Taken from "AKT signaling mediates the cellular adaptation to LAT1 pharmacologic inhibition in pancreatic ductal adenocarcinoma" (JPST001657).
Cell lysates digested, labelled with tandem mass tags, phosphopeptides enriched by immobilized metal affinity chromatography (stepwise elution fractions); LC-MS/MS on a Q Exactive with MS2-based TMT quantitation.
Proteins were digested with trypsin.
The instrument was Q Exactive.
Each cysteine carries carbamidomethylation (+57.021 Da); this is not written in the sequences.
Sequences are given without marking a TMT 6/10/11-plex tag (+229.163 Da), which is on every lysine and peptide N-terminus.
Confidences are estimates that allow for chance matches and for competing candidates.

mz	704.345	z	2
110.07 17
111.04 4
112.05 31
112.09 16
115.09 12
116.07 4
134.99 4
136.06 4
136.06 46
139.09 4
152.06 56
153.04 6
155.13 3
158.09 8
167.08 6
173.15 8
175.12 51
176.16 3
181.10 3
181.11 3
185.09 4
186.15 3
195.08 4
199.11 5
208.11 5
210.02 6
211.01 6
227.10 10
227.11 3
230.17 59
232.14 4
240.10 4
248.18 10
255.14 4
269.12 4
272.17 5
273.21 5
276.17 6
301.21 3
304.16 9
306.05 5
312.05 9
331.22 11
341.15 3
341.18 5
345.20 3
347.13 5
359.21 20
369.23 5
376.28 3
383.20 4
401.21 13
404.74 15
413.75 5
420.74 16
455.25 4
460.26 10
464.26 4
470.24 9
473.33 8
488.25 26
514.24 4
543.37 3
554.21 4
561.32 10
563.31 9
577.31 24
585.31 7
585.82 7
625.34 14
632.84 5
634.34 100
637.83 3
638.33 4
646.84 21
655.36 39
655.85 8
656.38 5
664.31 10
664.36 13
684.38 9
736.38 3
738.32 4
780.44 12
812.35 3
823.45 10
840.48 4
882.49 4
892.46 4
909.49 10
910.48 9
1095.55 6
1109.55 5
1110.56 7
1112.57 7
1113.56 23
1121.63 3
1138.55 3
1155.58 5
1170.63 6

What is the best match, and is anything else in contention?
EEPVRS(+79.97)PER [99%]

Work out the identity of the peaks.
112.09 [imm R-NH3], 158.09 [y1-NH3], 175.12 [y1], 230.17 [tag ion], 304.16 [y2], 331.22 [a1], 359.21 [b1], 383.20 [y3-H2O], 401.21 [y3], 420.74 [b5++], 455.25 [b6-H3PO4++], 460.26 [a2], 470.24 [y4-H3PO4], 488.25 [b2], 585.31 [b3], 655.36 [precursor-H3PO4++], 656.38 [a4], 684.38 [b4], 823.45 [b5-NH3], 840.48 [b5], 909.49 [b6-H3PO4]

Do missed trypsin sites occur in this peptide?
Cleavage did not occur after R5; the total is 1.